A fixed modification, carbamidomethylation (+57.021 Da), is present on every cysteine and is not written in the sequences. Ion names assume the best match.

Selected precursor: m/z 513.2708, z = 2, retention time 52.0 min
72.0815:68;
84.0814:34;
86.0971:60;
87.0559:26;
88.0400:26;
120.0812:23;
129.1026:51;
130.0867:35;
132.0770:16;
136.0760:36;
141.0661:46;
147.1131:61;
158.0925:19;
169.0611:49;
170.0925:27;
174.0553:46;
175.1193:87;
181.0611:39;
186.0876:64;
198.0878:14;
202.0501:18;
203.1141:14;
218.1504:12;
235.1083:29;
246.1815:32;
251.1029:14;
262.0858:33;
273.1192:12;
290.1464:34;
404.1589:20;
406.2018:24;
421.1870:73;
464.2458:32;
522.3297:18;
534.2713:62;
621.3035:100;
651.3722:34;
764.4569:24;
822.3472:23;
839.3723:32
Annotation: 147.1131 -> y1 +K, 246.1815 -> y2 +V, 522.3297 -> y4 +YI, 651.3722 -> y5 +E, 764.4569 -> y6 +L, 262.0858 -> b2 +NM[Oxidation], 129.1026 -> y1-18, 130.0867 -> y1-17, 198.0878 -> b2-64, 87.0559 -> a1, 72.0815 -> immonium V, 84.0814 -> immonium K-17, 86.0971 -> immonium L/I, 136.0760 -> immonium Y
Best hit: NM[Oxidation]LEYIVK
Conf.: near certain
Alternative assignments: none in contention
Modifications: oxidation on M2
Formula: C46H76N10O14S
Error: +0.7 ppm
Intensity explained: 36%
Bonds covered: 5 of 7
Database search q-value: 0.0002
Protein: Exo-1,4-beta glucosidase (PBR_0352, D8DY03)
Protein's organism: Segatella baroniae

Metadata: Sample origin: Segatella baroniae B14. Recorded for this sample: strain: B14; material: cells; medium: M2-B. The protease here was trypsin. The mass spectrometer used was Q Exactive HF, with HCD as the fragmentation method.